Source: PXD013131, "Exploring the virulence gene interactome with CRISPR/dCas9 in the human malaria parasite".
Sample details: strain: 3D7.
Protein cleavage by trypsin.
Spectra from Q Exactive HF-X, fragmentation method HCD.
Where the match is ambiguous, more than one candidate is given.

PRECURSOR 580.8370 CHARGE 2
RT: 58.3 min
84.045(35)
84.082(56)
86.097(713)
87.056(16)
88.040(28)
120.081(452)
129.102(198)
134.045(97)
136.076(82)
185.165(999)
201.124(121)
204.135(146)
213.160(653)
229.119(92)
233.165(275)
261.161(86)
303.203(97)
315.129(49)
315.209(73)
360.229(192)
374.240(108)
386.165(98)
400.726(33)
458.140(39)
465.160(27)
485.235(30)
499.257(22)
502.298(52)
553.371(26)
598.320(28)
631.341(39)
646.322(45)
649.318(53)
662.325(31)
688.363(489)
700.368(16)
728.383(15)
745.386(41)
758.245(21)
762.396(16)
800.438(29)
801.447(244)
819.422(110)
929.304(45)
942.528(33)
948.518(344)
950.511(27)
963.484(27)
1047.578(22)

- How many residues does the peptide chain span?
  A total of 11 residues.

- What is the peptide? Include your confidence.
  LVFLGEQAVGK 0.99

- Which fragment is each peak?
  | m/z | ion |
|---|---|
| 84.05 | immonium E-H2O |
| 84.08 | immonium K-NH3 |
| 86.10 | immonium L/I |
| 120.08 | immonium F |
| 129.10 | y1-H2O |
| 185.17 | a2 |
| 204.14 | y2 |
| 213.16 | b2 |
| 233.17 | FL-CO internal |
| 261.16 | FL internal |
| 303.20 | y3 |
| 315.13 | GEQ internal |
| 360.23 | b3 |
| 374.24 | y4 |
| 386.17 | GEQA internal |
| 502.30 | y5 |
| 631.34 | y6 |
| 688.36 | y7 |
| 801.45 | y8 |
| 948.52 | y9 |
| 1047.58 | y10 |

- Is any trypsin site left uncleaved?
  No missed cleavages.

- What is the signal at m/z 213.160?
  The ion at m/z 213.160 is b2, corresponding to the first 2 residues (LV), charge 1+.